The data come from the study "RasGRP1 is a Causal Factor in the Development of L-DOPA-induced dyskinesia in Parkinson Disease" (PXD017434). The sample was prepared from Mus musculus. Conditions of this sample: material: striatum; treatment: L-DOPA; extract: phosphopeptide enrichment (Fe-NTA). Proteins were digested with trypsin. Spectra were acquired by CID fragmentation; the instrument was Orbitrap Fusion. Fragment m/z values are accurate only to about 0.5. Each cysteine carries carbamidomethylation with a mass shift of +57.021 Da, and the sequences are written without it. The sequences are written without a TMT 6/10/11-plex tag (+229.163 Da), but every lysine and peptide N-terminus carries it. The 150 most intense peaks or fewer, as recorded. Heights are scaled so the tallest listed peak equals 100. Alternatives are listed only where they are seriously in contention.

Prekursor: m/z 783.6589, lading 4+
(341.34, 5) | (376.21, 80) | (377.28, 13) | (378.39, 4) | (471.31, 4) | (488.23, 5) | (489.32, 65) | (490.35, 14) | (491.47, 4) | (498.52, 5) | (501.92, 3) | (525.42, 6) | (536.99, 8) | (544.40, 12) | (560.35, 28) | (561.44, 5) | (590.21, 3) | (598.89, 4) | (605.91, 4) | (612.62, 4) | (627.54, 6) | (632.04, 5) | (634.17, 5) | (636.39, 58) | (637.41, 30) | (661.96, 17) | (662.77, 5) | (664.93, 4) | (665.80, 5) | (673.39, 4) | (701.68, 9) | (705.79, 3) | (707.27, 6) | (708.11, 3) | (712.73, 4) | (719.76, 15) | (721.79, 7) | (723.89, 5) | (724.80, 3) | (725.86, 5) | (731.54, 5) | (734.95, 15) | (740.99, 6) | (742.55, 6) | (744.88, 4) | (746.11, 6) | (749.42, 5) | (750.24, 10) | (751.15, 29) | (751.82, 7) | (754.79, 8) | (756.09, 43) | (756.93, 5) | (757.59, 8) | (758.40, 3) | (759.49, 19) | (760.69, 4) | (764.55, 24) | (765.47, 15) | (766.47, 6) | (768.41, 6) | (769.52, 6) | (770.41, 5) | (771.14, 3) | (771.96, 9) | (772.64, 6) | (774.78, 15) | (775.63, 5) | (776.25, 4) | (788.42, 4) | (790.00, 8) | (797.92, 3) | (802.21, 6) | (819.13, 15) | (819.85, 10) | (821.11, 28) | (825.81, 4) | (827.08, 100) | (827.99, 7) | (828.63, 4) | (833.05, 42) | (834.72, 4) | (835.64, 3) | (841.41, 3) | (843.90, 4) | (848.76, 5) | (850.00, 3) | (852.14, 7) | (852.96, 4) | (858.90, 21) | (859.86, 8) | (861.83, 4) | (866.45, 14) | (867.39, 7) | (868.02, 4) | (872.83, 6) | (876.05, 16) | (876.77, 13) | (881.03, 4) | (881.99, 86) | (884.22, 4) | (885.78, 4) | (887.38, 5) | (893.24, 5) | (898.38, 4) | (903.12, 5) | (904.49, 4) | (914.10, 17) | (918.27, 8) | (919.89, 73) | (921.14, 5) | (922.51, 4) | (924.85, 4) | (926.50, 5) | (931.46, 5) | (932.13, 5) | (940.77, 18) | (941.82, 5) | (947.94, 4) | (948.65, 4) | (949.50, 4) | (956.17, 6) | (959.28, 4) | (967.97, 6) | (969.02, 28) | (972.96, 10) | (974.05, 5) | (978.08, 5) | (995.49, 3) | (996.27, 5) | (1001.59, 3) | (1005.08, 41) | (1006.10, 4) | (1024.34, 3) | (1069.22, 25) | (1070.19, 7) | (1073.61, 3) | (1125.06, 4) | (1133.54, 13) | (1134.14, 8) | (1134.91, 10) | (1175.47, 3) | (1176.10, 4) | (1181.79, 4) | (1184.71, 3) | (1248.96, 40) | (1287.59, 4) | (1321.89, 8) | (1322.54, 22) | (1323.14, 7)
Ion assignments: y1 (376.21) | y1 iso1 (377.28) | y2 (489.32) | y2 iso1 (490.35) | y3 (636.39) | y3 iso1 (637.41) | b7++ (661.96) | parent-H3PO4++++ (759.49) | y4 (765.47) | y4 iso1 (766.47) | b10++ (819.13) | b11-H3PO4++ (827.08) | y5 (866.45) | b11++ (876.05) | b12++ (940.77) | y6 (995.49) | b13++ (1005.08) | b14++ (1069.22) | b15++ or y17++ (1133.54) | b17++ (1248.96) | b18++ or b7 (1322.54)
Proposed peptide: LKS(ph)LNDLDQANEEQETEFLK [99%]
Mods: phosphorylation on S3 | Precursor error: +0.7 ppm | Matched intensity: 37% | Cleavages seen: 11 of 19 | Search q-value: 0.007 | Protein match: Janus kinase and microtubule interacting protein 2 (Jakmip2, D3YXK0) | Measured neutral mass: 3130.606 Da | Order not shown by the fragments: L1-L7, D8-A10